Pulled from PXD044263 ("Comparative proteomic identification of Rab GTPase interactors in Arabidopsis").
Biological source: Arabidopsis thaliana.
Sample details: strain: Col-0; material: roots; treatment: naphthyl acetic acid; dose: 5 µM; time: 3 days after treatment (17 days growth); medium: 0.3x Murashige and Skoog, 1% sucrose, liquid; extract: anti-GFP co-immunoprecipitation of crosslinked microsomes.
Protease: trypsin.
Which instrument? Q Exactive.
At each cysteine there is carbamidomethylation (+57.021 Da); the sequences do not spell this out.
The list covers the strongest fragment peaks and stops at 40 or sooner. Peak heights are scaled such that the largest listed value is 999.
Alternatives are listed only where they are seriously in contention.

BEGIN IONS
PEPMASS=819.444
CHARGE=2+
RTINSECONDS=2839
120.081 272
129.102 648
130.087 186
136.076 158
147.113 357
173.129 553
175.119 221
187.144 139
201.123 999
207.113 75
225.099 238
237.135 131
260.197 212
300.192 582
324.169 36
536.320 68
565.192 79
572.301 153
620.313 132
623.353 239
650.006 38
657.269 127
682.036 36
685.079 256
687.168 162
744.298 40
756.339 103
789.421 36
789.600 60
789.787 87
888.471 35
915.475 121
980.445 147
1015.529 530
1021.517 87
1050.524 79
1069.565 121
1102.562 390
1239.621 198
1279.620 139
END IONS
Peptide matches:
1) TVVVHSPETAEEVLK (almost certain)
Formula: C72H120N18O25 | Calculated mass: 1636.8672 Da | Matched intensity: 71% | Bond coverage: 9 of 14 | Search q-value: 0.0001 | Precursor neutral mass: 1636.873 Da | Order taken from the database: T1-V2, P7-A10
Ion assignments:
129.102,y1-H2O
130.087,y1-NH3
147.113,y1
173.129,a2
201.123,b2
225.099,HS internal
237.135,VH internal
260.197,y2
300.192,b3
324.169,VHS internal
536.320,b5
620.313,y11^2+
623.353,b6
657.269,PETAEE internal
1015.529,y9
1021.517,b10
1102.562,y10
1239.621,y11
1279.620,b12